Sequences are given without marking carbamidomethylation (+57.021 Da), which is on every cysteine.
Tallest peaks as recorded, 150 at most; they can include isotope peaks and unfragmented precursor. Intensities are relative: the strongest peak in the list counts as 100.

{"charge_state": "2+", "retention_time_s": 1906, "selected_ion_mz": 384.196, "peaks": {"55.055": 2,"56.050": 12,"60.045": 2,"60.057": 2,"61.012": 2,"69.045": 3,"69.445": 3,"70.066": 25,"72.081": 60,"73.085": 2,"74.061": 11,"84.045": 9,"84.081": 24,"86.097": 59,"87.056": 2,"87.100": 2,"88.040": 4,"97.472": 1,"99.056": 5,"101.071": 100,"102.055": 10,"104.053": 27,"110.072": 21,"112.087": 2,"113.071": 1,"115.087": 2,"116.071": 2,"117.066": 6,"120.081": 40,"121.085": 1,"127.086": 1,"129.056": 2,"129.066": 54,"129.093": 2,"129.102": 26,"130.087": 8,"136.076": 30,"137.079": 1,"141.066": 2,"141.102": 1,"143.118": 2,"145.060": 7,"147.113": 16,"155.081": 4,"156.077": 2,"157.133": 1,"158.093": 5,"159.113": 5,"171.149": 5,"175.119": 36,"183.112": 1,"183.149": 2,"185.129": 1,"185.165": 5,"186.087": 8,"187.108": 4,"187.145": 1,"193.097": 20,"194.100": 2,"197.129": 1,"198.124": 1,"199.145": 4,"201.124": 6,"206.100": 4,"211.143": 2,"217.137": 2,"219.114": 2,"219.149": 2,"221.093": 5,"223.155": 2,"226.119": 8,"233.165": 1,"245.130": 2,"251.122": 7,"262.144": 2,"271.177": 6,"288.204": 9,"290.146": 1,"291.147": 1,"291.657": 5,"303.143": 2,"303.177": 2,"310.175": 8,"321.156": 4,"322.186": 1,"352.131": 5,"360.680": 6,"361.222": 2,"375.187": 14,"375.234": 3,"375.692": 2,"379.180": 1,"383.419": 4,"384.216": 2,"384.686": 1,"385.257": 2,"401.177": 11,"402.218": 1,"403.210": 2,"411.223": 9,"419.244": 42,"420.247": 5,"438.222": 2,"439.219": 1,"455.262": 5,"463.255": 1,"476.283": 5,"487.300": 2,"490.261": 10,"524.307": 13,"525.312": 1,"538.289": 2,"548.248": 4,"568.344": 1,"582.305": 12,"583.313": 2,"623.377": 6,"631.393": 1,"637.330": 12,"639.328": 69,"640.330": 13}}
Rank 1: GAGYMIR
Match probability: 98%
Modifications: none
Chemical formula: C33H54N10O9S
Share of listed intensity explained: 49%
Cleavages seen: 5 of 6
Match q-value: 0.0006
Measured neutral mass: 766.377 Da
Residues the ladder does not order: G1-A2
Matched peaks: 86.097 = immonium L/I, 87.100 = immonium L/I 13C, 101.071 = a2, 104.053 = immonium M, 112.087 = immonium R-NH3, 129.066 = b2, 136.076 = immonium Y, 137.079 = immonium Y 13C, 158.093 = a3, 175.119 = y1, 186.087 = b3, 193.097 = internal-GY-CO, 194.100 = internal-GY-CO 13C, 217.137 = internal-MI-CO, 221.093 = internal-GY, 245.130 = internal-MI, 271.177 = y2-NH3, 288.204 = y2, 291.657 = y4++, 352.131 = internal-GYM, 402.218 = y3-NH3, 419.244 = y3, 420.247 = y3 13C, 582.305 = y4, 583.313 = y4 13C, 639.328 = y5, 640.330 = y5 13C

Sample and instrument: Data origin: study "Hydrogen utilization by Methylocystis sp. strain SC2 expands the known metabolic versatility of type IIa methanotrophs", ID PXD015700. The sample derives from Methylocystis hydrogenophila. Digestion of the proteins employed trypsin. The mass spectrometer was Q Exactive.